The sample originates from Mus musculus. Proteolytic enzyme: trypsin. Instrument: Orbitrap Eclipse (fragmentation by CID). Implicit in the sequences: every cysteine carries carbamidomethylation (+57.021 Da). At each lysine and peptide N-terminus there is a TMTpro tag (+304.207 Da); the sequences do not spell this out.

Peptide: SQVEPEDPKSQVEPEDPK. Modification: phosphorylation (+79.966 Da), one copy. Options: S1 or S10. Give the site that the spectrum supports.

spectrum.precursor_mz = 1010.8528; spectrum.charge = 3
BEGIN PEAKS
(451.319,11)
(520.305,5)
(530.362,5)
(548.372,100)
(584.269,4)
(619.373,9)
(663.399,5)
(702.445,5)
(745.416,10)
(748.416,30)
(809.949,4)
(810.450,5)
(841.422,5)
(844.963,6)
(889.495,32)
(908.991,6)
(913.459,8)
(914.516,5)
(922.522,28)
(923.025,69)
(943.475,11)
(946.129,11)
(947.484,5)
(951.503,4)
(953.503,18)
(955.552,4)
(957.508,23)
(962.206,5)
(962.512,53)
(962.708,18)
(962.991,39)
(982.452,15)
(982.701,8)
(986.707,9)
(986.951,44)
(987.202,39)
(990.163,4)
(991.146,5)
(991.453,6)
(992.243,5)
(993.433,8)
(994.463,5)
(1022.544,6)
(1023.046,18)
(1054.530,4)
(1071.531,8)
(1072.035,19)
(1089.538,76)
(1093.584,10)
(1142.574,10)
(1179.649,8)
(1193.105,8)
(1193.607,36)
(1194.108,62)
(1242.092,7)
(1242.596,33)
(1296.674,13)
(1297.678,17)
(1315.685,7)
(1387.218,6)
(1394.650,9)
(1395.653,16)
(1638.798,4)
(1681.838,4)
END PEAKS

b3 at 619.373, b4 at 748.416 and b7 at 1089.538 will fit S10 but will not fit S1. The site is S10, and the peptide is written SQVEPEDPKS[Phospho]QVEPEDPK.

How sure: 0.99
Fragment ions: 548.372 [y2]; 1089.538 [b7]; 962.512 [y11-H2O^2]; 962.991 [y11-NH3^2]; 889.495 [y5]; 748.416 [b4]; 922.522 [y11-H3PO4^2]; 1072.035 [b13^2+i]; 1395.653 [y9-H2O+i]; 451.319 [y1]; 1394.650 [y9-H2O]; 619.373 [b3]; 1071.531 [b13^2]; 1193.105 [b16-H3PO4^2]; 1242.092 [b16^2]; 1022.544 [b13-H3PO4^2]; 810.450 [b9^2+i]; 663.399 [y3]; 530.362 [y2-H2O]; 520.305 [b2]; 809.949 [b9^2]